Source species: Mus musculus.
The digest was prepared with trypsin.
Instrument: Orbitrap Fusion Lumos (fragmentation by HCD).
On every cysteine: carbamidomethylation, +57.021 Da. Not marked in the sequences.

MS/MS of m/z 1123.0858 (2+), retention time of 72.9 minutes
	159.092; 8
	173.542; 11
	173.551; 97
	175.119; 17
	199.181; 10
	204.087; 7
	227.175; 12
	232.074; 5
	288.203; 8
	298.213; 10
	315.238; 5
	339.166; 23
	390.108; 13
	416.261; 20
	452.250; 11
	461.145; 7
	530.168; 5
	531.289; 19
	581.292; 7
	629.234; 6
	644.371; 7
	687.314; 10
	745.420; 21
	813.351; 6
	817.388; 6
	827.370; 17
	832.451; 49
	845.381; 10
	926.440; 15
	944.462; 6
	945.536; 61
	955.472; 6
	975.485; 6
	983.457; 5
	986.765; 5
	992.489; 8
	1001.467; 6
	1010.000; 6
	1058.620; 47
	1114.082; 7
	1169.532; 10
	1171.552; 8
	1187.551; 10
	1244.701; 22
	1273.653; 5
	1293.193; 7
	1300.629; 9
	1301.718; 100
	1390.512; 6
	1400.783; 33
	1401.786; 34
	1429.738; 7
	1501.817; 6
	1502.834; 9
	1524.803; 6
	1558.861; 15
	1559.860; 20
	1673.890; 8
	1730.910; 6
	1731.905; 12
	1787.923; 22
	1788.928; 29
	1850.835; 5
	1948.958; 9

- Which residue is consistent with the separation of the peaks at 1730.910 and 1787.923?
  They sit 57.013 apart, and that matches glycine (G) (residue mass 57.021).

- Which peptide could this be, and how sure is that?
  ILACGGDGTVGWILSTLDQLR (99%)

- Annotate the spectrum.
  {"y1": 175.119, "y2": 288.203, "y3": 416.261, "y4": 531.289, "y5": 644.371, "y6": 745.420, "y7": 832.451, "y8": 945.536, "y9": 1058.620, "y10": 1244.701, "y11": 1301.718, "y12": 1400.783, "y14": 1558.861, "y15": 1673.890, "y16": 1730.910, "y17": 1787.923, "y19²⁺": 1010.000, "b2": 227.175, "b3": 298.213, "b7": 687.314, "b9": 845.381, "b11": 1001.467, "b12": 1187.551, "b13": 1300.629, "b9-H2O": 827.370, "b10-H2O": 926.440, "b11-H2O": 983.457, "b12-H2O": 1169.532, "a2": 199.181, "a9": 817.388, "precursor-H2O²⁺": 1114.082, "int AC": 232.074, "int CGGD": 390.108, "imm W": 159.092, "y12 iso1": 1401.786, "y14 iso1": 1559.860, "y16 iso1": 1731.905, "y17 iso1": 1788.928}

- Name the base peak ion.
  m/z 1301.718 represents y11, namely the last 11 residues (GWILSTLDQLR), charge 1+.